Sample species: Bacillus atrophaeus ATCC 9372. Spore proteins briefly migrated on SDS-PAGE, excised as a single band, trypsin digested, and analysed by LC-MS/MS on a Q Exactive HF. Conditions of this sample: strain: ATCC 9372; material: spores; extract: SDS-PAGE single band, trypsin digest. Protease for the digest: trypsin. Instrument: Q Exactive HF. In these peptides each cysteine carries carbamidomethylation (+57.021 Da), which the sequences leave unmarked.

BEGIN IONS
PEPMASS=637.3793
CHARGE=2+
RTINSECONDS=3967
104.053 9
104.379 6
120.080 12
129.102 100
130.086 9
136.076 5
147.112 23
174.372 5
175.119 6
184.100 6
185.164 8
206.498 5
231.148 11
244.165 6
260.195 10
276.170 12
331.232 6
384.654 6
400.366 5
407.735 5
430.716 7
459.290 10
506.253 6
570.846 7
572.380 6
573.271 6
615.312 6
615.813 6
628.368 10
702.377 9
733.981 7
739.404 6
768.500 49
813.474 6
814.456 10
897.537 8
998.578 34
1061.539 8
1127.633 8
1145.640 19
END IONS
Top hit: KFTEPVIQALK, confident, 99%
Elemental formula: C60H100N14O16 | Calculated mass: 1272.7442 Da | Precursor error: -0.1 ppm | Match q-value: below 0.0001 | Protein match: lipoate--protein ligase (BATR1942_02735, A0ABM5LUJ0) | Protein positions: 101-111
Interpreted peaks:
| m/z | ion |
|---|---|
| 129.10 | y1-H2O+ |
| 768.50 | y7+ |
| 998.58 | y9+ |
| 147.11 | y1+ |
| 1145.64 | y10+ |
| 120.08 | immonium F |
| 276.17 | b2+ |
| 628.37 | prec-H2O++ |
| 260.20 | y2+ |
| 459.29 | y4+ |
| 130.09 | y1-NH3+ |
| 702.38 | b6+ |
| 897.54 | y8+ |
| 1127.63 | b10+ |
| 572.38 | y5+ |
| 331.23 | y3+ |
| 506.25 | b4+ |